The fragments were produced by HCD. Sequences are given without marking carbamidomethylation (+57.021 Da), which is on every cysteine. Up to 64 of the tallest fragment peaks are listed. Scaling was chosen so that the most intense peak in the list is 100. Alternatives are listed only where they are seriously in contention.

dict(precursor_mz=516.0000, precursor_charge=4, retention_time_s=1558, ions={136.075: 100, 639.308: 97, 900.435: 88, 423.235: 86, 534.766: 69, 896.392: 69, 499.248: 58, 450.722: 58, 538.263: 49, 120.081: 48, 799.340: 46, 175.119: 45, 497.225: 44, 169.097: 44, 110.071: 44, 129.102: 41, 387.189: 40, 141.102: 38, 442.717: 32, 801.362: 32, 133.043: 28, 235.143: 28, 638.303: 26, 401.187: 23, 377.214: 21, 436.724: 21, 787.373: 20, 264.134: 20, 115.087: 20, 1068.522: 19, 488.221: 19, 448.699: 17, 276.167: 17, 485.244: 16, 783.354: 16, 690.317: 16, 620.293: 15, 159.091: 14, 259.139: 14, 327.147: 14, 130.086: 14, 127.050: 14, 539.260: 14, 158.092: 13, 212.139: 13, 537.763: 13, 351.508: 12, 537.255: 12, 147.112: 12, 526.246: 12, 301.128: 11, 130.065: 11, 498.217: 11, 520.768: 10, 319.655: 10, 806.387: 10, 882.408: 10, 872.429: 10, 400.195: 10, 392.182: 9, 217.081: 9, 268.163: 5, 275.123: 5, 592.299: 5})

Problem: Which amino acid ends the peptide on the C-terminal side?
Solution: R, that is, arginine.

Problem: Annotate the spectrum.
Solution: 175.119 (y_1); 276.167 (y_2); 423.235 (y_3); 538.263 (y_4); 639.308 (y_5); 799.340 (y_6); 896.392 (y_7); 448.699 (y_7²⁺); 497.225 (y_8²⁺); 400.195 (b_3); 537.255 (b_4); 638.303 (b_5); 319.655 (b_5²⁺); 801.362 (b_6); 401.187 (b_6²⁺); 900.435 (b_7); 450.722 (b_7²⁺); 499.248 (b_8²⁺); 1068.522 (b_9); 534.766 (b_9²⁺); 158.092 (y_1-NH3); 259.139 (y_2-NH3); 488.221 (y_8-H2O²⁺); 620.293 (b_5-H2O); 783.354 (b_6-H2O); 392.182 (b_6-H2O²⁺); 235.143 (a_2); 141.102 (internal-PA-CO); 169.097 (internal-PA); 217.081 (internal-TD); 268.163 (internal-VPA); 275.123 (internal-HH); 110.071 (imm(H)); 120.081 (imm(F)); 133.043 (imm(C(cam))); 136.075 (imm(Y))

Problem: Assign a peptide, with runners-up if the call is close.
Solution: YVHHTYVPAPPCTDFTR
Conf.: 90%
Other contenders: none